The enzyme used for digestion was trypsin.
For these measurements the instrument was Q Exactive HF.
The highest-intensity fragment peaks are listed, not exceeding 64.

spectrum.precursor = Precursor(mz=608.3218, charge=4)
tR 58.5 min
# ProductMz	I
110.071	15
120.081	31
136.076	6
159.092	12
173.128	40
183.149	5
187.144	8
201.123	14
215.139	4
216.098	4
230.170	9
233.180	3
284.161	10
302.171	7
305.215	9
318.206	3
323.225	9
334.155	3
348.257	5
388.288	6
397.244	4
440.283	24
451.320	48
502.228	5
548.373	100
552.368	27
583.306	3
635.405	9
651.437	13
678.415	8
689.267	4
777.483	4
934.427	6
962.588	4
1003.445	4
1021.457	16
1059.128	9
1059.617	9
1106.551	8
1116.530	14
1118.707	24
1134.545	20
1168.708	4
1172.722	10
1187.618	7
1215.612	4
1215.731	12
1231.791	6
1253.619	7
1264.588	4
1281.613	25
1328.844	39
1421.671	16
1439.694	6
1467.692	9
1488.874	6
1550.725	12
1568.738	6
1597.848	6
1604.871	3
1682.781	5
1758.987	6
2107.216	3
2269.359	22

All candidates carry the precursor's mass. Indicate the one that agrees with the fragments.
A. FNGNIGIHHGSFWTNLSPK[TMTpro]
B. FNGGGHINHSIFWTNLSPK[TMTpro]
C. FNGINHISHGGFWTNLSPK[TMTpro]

FNGGGHINHSIFWTNLSPK[TMTpro], labeled B.

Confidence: 99%
Peaks accounted for: 548.37 is y2, 451.32 is y1, 173.13 is internal SI-CO, 120.08 is imm. F, 1281.61 is b12, 1134.55 is b11, 1021.46 is b10, 110.07 is imm. H, 201.12 is internal SI, 1116.53 is b11-H2O, 159.09 is imm. W, 1550.73 is b14-H2O, 1467.69 is b13, 635.41 is y3, 305.22 is intact tag, 1106.55 is a11, 1253.62 is a12, 1439.69 is a13, 934.43 is b9, 1568.74 is b14, 502.23 is b10-H2O(2+), 1682.78 is b15, 1264.59 is b12-NH3, 1003.45 is b10-H2O, 216.10 is internal TN, 318.21 is y3(2+), 334.16 is internal FW